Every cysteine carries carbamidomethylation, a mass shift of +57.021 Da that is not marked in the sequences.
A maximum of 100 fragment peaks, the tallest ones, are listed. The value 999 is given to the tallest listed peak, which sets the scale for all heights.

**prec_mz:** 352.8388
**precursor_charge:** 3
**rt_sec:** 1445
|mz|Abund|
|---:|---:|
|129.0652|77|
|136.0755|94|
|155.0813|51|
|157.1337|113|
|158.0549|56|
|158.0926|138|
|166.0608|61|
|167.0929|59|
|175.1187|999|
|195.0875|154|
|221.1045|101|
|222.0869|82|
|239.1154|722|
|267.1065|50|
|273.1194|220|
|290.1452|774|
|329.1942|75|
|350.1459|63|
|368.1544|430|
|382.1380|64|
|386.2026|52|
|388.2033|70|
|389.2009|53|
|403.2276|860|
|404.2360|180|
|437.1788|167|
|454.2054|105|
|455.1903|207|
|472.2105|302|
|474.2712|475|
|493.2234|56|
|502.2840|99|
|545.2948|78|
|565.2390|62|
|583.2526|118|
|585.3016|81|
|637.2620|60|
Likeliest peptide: THESQALDR
ID confidence: almost certain
Calculated mass: 1055.4996 Da
Backbone bonds with an ion: 7 of 8
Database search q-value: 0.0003
Residues whose order the peaks leave open: T1-H2
Ion assignments:
  158.09 y(1)-NH3
  175.12 y(1)
  221.10 b(2)-H2O
  239.12 b(2)
  273.12 y(2)-NH3
  290.15 y(2)
  350.15 b(3)-H2O
  368.15 b(3)
  386.20 y(3)-NH3
  403.23 y(3)
  437.18 b(4)-H2O
  455.19 b(4)
  474.27 y(4)
  565.24 b(5)-H2O
  583.25 b(5)
  585.30 y(5)-NH3
  637.26 b(6)-NH3

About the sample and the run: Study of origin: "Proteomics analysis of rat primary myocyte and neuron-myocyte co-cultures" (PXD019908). Organism: Rattus norvegicus. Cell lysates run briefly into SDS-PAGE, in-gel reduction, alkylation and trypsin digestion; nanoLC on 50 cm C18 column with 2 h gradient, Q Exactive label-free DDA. Experimental condition: material: neonatal cardiomyocyte and sympathetic neuron co-culture cells; treatment: co-culture with sympathetic stellate neurons. Digested with trypsin. Spectra from Q Exactive.